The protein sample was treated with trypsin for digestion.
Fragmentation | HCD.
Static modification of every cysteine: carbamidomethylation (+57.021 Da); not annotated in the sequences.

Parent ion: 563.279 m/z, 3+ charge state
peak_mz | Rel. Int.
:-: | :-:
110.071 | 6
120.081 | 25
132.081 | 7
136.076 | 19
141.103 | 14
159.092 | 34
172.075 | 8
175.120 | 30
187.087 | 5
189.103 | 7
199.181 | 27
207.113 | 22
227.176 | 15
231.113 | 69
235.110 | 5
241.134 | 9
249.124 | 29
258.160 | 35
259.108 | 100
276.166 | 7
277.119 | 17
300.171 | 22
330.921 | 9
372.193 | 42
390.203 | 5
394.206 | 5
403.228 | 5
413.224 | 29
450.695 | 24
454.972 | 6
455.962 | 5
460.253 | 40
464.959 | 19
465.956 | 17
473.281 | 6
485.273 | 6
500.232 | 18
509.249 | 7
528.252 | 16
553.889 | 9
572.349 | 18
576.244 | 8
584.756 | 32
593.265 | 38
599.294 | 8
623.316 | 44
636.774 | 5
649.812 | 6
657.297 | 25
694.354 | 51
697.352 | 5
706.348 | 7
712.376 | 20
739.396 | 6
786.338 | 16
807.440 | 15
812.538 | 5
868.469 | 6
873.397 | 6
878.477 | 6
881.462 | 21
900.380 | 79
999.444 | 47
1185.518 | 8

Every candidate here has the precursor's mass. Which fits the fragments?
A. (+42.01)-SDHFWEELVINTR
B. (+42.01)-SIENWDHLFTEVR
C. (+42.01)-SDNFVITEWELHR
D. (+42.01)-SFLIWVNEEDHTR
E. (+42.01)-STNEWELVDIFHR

D
Matches among the b and y ions: 6 for A, 2 for B, 1 for C, 17 for D and 1 for E.

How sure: 99%
Marked peaks: {"Imm-H": 110.071, "Imm-F": 120.081, "Imm-W": 159.092, "y1": 175.120, "int LI-CO": 199.181, "y3^2": 207.113, "int LI": 227.176, "a2": 249.124, "y2-H2O": 258.160, "b2-H2O": 259.108, "y2": 276.166, "b2": 277.119, "int IW": 300.171, "b3-H2O": 372.193, "b3": 390.203, "y3": 413.224, "y7^2": 450.695, "b4-H2O": 485.273, "y8^2": 500.232, "y4": 528.252, "y9-NH3^2": 584.756, "y9^2": 593.265, "y10^2": 649.812, "y5": 657.297, "y11-H2O^2": 697.352, "y11^2": 706.348, "y6": 786.338, "y7": 900.380, "y8": 999.444, "y9": 1185.518}